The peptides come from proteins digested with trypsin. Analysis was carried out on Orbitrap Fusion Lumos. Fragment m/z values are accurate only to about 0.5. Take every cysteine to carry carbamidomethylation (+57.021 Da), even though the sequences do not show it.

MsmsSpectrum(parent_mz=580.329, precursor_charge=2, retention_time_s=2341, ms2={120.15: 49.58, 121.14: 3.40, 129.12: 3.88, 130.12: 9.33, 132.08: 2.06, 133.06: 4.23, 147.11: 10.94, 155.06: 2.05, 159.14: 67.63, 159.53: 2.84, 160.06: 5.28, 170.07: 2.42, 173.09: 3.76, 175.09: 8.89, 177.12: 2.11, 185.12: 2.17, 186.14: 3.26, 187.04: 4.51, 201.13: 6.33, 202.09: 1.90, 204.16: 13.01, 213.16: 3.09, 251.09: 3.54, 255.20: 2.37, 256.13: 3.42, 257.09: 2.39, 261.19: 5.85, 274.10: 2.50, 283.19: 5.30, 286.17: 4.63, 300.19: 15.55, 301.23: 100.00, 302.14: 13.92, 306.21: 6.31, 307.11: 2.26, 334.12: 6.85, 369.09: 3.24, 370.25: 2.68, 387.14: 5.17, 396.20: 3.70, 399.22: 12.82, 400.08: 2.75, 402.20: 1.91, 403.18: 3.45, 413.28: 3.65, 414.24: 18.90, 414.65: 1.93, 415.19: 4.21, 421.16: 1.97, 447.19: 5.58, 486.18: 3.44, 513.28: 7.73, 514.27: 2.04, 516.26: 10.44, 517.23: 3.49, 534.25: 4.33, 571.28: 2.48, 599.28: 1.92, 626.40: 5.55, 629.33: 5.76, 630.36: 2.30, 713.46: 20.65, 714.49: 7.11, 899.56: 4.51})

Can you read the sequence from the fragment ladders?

The precursor appears at m/z 580.329 with charge 2+; its neutral mass is 1158.643 Da.

y ladder (C-terminus first), start = water + proton (19.018):
y1 147.11: +128.09 = K/Q
y2 204.16: +57.05 = G
y3 301.23: +97.07 = P
y4 414.24: +113.01 = L/I
y5 513.28: +99.04 = V
y6 626.40: +113.12 = L/I
y7 713.46: +87.06 = S
y8 899.56: +186.10 = W
Final y -> MH+: 260.09 = a gap, perhaps E + M, or F + L/I, or L/I + M(+15.99), or P + Y

Take a proton (1.007) as the start and read the b series from the N-terminus:
b2 261.19: +260.18 = a gap, perhaps E + M, or F + L/I, or L/I + M(+15.99), or P + Y
b3 447.19: +186.00 = W
b4 534.25: +87.06 = S

Together the steps give [260.18 Da]WSLVLPG(K/Q), with each open stretch written as its mass. Each L may be isoleucine.

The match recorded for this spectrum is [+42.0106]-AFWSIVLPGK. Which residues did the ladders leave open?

- [+42.0106]-AF: calculated 260.116, observed 260.18
Calculated mass 1158.644 Da; observed 1158.643 Da.

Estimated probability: 99%
Interpreted peaks: 147.11 = y1, 204.16 = y2, 301.23 = y3, 414.24 = y4, 513.28 = y5, 626.40 = y6, 713.46 = y7, 899.56 = y8, 261.19 = b2, 447.19 = b3, 534.25 = b4, 129.12 = y1-H2O, 130.12 = y1-NH3, 186.14 = y2-H2O, 283.19 = y3-H2O, 516.26 = b4-H2O, 629.33 = b5-H2O, 120.15 = imm(F), 159.14 = imm(W), 514.27 = y5 13C, 630.36 = b5-H2O 13C, 714.49 = y7 13C